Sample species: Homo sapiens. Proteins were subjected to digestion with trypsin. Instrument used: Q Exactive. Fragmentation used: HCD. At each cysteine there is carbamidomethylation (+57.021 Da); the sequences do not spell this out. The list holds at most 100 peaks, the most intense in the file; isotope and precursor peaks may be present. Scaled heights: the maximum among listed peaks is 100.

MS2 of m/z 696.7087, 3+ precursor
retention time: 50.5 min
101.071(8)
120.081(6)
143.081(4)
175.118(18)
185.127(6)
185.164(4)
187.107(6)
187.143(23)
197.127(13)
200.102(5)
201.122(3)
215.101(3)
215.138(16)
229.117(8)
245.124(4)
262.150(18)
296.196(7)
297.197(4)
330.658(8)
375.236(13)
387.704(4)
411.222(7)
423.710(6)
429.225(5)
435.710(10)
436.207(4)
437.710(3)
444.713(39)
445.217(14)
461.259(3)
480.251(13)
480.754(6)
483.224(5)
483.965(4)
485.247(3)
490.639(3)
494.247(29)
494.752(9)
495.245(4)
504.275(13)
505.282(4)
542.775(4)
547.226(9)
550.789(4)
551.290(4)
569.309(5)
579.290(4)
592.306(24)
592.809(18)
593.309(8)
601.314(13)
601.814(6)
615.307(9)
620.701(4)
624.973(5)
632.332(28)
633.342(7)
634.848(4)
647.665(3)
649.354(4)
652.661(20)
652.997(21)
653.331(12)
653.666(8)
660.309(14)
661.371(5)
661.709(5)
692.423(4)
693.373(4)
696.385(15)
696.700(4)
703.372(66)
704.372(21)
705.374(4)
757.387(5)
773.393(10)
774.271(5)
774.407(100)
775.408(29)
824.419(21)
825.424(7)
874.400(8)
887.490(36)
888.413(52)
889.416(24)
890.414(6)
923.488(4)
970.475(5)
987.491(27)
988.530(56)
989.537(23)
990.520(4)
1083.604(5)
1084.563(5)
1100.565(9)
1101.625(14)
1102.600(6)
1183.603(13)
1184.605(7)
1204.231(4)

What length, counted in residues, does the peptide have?
The peptide is 18 residues long.

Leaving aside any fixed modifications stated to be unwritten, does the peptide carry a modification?
Yes: oxidation on M3.

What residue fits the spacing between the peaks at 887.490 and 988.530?
Gap: 101.040 | Match: threonine (T) | Residue mass: 101.048

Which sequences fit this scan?
QRM[+15.9949]DILDVLTLAAQELSR, 99%

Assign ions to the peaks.
774.407 = y7, 703.372 = y6, 988.530 = y9, 888.413 = b7, 444.713 = b7(2+), 887.490 = y8, 775.408 = y7+i, 494.247 = b8(2+), 632.332 = y5, 987.491 = b8, 592.306 = b10-H2O(2+), 889.416 = b7+i, 989.537 = y9+i, 187.143 = internal LT-CO, 704.372 = y6+i, 824.419 = b7-CH4SO, 175.118 = y1, 592.809 = b10-H2O(2+)+i, 262.150 = y2, 215.138 = internal LT, 660.309 = b5, 1101.625 = y10, 445.217 = b7(2+)+i, 601.314 = b10(2+), 197.127 = internal LT-H2O, 1183.603 = b10-H2O, 504.275 = y4, 375.236 = y3, 435.710 = b7-H2O(2+), 773.393 = b6, 1100.565 = b9, 547.226 = b4, 494.752 = b8(2+)+i, 615.307 = y5-NH3, 229.117 = internal DI, 330.658 = b5(2+), 101.071 = a1, 593.309 = b10-H2O(2+)+2i, 825.424 = b7-CH4SO+i, 633.342 = y5+i, 1184.605 = b10-H2O+i, 187.107 = internal DV-CO, 601.814 = b10(2+)+i, 185.127 = internal LA, 890.414 = b7+2i, 757.387 = y7-NH3, 1083.604 = y10-H2O, 200.102 = internal AQ, 693.373 = b12(2+), 923.488 = b8-CH4SO, 696.700 = parent(3+), 705.374 = y6+2i, 387.704 = y7(2+), 436.207 = b7-H2O(2+)+i, 245.124 = y2-NH3, 550.789 = b9(2+), 551.290 = b9(2+)+i, 505.282 = y4+i, 143.081 = internal AA, 201.122 = internal LS, 215.101 = internal DV, 485.247 = b8-H2O(2+)

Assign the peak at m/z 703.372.
The identity of the m/z 703.372 peak is y6: the last 6 residues (AQELSR), charge 1+.

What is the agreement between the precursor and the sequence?
Calculated m/z: 696.7088; error: -0.1 ppm.